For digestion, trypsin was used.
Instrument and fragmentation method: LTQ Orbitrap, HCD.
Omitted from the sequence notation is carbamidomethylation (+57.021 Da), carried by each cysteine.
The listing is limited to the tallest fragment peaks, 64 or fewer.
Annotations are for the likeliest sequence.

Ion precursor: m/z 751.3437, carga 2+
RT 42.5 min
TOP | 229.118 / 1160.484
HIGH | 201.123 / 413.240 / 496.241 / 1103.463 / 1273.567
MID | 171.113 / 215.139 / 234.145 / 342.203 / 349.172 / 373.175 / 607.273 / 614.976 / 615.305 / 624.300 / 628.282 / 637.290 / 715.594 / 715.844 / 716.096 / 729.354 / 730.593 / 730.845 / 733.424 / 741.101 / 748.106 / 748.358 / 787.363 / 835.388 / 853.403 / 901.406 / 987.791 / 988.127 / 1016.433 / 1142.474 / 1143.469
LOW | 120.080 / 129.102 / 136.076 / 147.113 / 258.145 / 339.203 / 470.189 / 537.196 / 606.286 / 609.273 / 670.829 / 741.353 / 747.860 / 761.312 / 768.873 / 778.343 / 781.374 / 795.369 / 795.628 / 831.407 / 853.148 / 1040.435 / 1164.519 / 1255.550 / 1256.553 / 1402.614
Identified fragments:
229.118	b(2)
1160.484	y(10)
201.123	a(2)
1273.567	y(11)
1103.463	y(9)
496.241	y(4)
234.145	y(2)
1016.433	y(8)
637.290	y(11)(2+)
624.300	y(5)
901.406	y(7)
787.363	y(6)
349.172	y(3)
342.203	b(3)
628.282	y(11)-H2O(2+)
607.273	y(5)-NH3
1143.469	y(10)-NH3
171.113	internal LG
1142.474	y(10)-H2O
373.175	internal LGSD
1256.553	y(11)-NH3
136.076	imm Y
120.080	imm F
1402.614	y(12)
147.113	y(1)
1255.550	y(11)-H2O
129.102	y(1)-H2O
606.286	y(5)-H2O
258.145	internal LGS
Possible identities:
1. VELGSDNYQFDSK | firm, 99%
Modifications: none | Molecular formula: C65H96N16O25 | Explained intensity: 67% | Cleavages seen: 12 of 12 | Measured neutral mass: 1500.673 Da | Order taken from the database: none